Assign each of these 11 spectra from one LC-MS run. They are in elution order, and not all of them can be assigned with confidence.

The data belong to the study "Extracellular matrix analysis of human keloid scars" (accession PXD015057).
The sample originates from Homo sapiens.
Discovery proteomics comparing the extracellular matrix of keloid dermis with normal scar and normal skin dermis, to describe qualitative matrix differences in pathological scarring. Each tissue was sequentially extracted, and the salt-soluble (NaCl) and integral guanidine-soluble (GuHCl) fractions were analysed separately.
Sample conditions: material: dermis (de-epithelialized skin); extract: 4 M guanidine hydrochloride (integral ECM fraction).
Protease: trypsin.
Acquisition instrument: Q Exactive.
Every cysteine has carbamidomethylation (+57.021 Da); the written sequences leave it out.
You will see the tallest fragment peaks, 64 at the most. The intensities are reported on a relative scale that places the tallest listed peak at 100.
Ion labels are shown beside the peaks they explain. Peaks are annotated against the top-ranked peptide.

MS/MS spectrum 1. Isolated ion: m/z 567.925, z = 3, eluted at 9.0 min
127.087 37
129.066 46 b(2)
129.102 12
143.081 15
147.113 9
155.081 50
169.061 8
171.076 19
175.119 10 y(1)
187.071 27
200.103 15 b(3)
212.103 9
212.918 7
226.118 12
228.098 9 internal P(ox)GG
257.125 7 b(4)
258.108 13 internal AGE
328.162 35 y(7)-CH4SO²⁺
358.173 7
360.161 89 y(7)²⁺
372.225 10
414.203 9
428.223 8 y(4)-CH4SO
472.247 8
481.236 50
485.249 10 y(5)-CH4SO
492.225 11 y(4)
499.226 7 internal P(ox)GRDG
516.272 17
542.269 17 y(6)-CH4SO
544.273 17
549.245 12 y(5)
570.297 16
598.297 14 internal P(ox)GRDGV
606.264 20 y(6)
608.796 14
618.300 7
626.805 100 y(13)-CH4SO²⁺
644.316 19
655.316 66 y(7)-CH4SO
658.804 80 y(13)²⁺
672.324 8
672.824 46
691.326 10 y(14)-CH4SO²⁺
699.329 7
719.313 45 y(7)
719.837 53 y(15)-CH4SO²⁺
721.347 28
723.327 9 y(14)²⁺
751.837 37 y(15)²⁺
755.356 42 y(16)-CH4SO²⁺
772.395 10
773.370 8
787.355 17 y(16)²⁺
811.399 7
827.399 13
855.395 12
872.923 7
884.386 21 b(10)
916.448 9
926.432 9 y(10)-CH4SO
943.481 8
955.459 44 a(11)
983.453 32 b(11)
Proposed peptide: GAAGEP(ox)GRDGVP(ox)GGP(ox)GM(ox)R
How sure: 70%

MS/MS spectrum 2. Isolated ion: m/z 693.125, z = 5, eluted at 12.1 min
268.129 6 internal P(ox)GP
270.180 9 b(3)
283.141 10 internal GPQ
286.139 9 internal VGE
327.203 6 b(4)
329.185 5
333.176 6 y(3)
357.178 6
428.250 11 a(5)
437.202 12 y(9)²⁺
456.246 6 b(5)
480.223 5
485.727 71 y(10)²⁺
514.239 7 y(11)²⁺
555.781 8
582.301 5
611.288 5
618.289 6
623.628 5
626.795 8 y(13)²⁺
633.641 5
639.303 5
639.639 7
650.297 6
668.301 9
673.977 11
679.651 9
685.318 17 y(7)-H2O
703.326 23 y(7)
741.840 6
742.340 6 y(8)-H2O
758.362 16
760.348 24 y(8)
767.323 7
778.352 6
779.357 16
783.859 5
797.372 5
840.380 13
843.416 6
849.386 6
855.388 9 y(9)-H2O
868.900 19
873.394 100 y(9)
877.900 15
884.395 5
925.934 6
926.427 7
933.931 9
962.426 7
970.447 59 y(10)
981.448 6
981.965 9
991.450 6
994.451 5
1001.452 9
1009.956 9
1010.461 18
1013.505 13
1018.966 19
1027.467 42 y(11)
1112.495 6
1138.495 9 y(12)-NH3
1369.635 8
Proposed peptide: GLVGEP(ox)GPAGSKGESGNKGEP(ox)GSAGPQGPP(ox)GPSGEEGK
How sure: 35%

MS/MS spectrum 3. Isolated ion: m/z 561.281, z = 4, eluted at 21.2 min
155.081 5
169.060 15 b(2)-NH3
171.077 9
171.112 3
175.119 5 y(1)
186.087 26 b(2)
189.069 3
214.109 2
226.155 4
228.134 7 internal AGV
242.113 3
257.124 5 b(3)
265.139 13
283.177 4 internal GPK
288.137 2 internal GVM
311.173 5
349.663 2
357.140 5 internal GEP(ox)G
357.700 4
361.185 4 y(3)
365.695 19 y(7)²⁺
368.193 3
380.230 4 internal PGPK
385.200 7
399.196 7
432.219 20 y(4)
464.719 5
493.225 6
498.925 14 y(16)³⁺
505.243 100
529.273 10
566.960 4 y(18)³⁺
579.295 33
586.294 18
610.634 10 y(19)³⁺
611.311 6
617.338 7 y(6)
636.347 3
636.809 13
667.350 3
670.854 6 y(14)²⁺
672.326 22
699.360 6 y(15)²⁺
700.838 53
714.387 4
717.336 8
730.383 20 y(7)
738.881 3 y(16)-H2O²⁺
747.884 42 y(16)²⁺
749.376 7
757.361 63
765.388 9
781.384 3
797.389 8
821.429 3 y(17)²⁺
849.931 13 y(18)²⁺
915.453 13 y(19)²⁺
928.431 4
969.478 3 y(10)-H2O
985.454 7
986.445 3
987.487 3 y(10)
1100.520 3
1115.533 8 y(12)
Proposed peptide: GQAGVMGFPGPKGAAGEP(ox)GKAGER
How sure: 75%

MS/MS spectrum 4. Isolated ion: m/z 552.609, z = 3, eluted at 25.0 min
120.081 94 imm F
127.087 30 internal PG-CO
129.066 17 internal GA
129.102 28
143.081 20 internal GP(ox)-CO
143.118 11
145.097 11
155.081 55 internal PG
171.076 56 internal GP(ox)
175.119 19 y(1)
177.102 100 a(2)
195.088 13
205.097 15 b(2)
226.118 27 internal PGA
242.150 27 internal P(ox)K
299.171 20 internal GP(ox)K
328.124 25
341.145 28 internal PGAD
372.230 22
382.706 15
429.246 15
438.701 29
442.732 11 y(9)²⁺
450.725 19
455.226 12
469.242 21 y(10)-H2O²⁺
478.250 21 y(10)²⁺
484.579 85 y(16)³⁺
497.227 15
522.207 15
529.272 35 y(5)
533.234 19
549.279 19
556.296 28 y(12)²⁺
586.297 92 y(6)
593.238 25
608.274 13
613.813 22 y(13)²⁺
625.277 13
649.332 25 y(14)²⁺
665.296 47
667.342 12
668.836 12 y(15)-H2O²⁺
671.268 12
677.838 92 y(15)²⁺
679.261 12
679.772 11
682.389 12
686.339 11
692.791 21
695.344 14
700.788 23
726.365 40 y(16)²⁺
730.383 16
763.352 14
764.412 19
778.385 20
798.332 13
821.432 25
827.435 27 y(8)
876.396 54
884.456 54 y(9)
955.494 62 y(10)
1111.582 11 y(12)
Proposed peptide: GFPGADGVAGP(ox)KGPAGER
How sure: 75%

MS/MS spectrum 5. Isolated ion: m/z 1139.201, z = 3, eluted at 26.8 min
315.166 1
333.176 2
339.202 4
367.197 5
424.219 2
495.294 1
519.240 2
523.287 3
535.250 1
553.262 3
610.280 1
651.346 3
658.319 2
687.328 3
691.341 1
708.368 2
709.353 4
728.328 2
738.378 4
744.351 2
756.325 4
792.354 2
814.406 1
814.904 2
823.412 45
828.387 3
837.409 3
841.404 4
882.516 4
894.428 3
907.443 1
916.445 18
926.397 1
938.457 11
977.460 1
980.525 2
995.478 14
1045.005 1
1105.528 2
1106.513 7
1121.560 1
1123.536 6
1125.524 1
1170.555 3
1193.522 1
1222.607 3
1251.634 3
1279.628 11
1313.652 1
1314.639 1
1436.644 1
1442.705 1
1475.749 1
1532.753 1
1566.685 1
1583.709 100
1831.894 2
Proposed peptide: unidentified

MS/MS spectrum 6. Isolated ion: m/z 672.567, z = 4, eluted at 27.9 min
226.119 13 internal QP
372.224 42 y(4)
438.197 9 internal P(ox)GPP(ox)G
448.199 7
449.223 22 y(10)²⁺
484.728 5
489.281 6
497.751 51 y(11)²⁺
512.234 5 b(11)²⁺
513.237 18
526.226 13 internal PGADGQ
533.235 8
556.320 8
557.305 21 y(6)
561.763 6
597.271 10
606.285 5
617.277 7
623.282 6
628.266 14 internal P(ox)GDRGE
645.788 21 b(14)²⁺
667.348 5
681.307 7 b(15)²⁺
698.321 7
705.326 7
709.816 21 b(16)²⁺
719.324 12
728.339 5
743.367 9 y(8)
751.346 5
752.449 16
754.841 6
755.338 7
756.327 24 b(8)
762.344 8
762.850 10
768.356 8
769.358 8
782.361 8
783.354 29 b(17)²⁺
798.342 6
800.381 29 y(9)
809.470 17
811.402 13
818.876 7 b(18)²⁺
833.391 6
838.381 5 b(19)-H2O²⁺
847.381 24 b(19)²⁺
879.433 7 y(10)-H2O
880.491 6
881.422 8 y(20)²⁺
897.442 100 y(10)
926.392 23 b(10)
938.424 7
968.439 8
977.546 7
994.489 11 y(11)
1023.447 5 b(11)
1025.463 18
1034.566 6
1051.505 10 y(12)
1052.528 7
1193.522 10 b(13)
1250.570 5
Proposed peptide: GAP(ox)GDRGEP(ox)GPP(ox)GPAGFAGPPGADGQPGAK
How sure: 60%

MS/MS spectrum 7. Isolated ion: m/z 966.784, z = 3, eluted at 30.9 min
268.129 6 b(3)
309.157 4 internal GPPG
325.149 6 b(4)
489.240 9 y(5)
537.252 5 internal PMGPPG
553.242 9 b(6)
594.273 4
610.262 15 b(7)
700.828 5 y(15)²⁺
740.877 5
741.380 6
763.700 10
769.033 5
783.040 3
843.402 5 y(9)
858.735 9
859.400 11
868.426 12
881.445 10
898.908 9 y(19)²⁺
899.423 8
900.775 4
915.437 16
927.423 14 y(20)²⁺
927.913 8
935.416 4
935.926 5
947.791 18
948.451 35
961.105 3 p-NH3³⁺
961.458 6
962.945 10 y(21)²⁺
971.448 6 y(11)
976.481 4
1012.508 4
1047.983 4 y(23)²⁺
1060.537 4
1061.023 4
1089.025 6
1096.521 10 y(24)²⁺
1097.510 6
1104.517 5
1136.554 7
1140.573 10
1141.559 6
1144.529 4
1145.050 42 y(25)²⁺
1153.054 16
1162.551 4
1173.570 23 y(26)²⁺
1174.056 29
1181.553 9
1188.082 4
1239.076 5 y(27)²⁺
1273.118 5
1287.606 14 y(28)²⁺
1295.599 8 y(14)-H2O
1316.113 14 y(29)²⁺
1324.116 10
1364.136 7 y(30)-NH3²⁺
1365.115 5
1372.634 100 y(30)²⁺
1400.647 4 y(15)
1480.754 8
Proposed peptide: GPP(ox)GPMGPPGLAGPP(ox)GESGREGAPGAEGSP(ox)GR
How sure: 35%

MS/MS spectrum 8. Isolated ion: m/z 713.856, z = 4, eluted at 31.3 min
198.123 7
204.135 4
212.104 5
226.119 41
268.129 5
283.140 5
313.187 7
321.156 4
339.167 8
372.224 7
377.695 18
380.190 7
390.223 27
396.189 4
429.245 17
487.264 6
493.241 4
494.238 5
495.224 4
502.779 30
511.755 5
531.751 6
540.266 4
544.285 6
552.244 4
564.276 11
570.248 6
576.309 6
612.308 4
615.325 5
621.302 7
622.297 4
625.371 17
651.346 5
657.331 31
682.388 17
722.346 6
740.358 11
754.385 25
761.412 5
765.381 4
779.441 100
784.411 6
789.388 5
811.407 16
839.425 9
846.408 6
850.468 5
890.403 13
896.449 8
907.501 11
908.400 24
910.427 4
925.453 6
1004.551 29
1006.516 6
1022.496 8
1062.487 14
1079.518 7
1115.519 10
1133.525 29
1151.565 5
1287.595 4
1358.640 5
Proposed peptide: unknown

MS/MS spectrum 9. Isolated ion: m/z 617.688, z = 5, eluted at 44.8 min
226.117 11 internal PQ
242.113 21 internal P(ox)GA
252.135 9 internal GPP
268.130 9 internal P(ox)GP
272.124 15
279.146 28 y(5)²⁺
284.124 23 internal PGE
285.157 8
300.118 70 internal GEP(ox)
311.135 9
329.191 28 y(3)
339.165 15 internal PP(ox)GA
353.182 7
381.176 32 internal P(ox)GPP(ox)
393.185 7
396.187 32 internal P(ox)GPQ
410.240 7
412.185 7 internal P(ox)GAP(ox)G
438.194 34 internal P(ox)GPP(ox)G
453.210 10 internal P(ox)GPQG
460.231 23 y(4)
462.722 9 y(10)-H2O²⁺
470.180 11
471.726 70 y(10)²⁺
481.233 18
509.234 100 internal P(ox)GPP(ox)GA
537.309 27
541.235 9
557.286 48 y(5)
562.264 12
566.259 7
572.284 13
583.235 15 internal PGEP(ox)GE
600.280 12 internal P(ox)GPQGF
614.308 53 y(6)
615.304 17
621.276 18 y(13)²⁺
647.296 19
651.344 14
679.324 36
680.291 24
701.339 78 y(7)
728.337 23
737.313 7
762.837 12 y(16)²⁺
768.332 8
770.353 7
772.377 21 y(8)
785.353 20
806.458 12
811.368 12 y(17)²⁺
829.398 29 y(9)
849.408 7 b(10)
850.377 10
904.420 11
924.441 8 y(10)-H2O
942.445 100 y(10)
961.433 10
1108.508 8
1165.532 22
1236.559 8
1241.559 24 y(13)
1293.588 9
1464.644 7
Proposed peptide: GLP(ox)GPP(ox)GAP(ox)GPQGFQGPPGEP(ox)GEP(ox)GASGPMGPR
How sure: 30%

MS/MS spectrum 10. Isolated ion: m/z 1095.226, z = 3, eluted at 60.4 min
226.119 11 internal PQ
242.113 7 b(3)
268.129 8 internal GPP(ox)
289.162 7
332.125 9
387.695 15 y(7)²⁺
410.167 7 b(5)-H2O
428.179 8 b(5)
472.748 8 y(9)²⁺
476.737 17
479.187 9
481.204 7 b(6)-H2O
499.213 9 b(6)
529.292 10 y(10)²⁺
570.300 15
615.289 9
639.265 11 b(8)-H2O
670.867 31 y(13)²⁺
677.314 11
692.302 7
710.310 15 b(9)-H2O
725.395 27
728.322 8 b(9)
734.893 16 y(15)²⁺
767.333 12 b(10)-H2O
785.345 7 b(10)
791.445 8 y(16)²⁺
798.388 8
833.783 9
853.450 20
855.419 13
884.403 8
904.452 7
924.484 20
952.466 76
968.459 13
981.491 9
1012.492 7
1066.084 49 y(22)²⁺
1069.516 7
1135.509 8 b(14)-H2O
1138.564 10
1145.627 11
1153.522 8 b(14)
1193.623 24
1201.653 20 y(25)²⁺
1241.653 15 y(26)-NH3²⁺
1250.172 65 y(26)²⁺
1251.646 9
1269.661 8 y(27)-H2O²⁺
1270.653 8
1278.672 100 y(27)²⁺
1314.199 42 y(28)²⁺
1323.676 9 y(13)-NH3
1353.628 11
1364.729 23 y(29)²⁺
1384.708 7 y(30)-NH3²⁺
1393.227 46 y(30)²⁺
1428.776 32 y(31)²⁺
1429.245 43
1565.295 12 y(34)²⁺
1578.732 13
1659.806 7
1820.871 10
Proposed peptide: GPSGEAGTAGPP(ox)GTPGPQGLLGAP(ox)GILGLP(ox)GSRGER
How sure: 40%

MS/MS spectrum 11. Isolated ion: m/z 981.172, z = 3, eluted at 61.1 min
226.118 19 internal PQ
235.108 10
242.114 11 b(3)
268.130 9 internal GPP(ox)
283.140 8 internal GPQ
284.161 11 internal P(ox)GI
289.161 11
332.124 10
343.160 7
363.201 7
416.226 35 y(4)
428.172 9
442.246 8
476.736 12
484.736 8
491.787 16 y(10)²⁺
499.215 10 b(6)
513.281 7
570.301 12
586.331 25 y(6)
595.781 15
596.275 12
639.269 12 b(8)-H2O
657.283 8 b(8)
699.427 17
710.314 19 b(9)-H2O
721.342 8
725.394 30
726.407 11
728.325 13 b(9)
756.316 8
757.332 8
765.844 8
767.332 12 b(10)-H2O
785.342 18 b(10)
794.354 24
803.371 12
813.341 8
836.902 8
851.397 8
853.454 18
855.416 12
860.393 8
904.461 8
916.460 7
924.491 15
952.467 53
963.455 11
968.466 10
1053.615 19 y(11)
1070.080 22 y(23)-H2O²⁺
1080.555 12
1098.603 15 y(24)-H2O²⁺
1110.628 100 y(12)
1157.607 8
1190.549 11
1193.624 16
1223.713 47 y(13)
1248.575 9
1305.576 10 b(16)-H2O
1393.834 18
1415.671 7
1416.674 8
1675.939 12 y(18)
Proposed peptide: GPSGEAGTAGPP(ox)GTP(ox)GPQGLLGAP(ox)GILGLPGSR
How sure: 65%